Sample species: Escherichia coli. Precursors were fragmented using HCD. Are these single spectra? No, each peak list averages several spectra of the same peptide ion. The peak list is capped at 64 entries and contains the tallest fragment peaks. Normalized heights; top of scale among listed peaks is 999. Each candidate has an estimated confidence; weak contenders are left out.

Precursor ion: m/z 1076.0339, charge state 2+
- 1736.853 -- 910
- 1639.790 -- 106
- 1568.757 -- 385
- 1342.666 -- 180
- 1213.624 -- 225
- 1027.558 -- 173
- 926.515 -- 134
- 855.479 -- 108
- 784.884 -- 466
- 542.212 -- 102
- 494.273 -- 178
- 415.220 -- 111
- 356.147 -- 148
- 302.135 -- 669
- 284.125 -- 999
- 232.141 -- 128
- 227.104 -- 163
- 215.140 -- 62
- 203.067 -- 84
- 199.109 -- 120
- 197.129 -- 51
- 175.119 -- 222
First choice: DSVIPAPEEGETATFIYVGR (confident)
Molecular formula: C96H147N23O33
Intensity explained: 98%
Bonds covered: 13 of 19
Taxon: Escherichia coli
Order not fixed by the main ion series: D1-S2, P7-E8, G10-E11, T14-I16, Y17-V18
Identified fragments:
- 1736.853 -- 910 [y16]
- 1639.790 -- 106 [y15]
- 1568.757 -- 385 [y14]
- 1342.666 -- 180 [y12]
- 1213.624 -- 225 [y11]
- 1027.558 -- 173 [y9]
- 926.515 -- 134 [y8]
- 855.479 -- 108 [y7]
- 784.884 -- 466 [y14²⁺]
- 542.212 -- 102 [internal PEEGE]
- 494.273 -- 178 [y4]
- 415.220 -- 111 [b4]
- 356.147 -- 148 [internal PEE]
- 302.135 -- 669 [b3]
- 284.125 -- 999 [b3-H2O]
- 232.141 -- 128 [y2]
- 227.104 -- 163 [internal PE]
- 215.140 -- 62 [unassigned]
- 203.067 -- 84 [b2]
- 199.109 -- 120 [internal PE-CO]
- 197.129 -- 51 [unassigned]
- 175.119 -- 222 [y1]